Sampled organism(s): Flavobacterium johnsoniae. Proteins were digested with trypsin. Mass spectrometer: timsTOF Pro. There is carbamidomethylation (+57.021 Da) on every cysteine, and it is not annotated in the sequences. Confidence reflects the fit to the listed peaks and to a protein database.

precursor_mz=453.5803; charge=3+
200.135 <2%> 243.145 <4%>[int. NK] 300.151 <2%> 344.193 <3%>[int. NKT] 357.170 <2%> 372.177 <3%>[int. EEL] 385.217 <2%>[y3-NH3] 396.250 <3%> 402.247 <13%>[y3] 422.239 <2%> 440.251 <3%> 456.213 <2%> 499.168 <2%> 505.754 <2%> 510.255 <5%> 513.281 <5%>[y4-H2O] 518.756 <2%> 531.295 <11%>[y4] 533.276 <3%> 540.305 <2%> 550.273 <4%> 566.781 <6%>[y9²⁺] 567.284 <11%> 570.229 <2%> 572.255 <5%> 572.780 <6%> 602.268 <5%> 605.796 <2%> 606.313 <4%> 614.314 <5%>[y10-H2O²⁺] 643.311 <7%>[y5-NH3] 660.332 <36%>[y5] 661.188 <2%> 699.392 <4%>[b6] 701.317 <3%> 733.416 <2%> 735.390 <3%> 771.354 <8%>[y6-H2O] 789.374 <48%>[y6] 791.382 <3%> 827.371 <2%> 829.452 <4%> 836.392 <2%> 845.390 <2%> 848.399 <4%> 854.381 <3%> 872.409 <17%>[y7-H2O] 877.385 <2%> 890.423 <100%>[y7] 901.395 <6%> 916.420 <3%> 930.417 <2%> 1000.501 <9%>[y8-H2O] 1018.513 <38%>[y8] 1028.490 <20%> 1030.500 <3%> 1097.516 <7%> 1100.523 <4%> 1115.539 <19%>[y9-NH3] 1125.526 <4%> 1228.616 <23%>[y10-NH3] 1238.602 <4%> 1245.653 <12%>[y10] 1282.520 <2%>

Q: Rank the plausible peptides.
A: LLNKTEEELNR
Est. probability: 99%

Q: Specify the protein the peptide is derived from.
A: Transcriptional regulator (BKM63_20335, A0A1J7CKX5), residues 111 to 121.

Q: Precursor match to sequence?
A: -0.8 ppm, based on a calculated m/z of 453.5807.

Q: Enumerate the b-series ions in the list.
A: b6.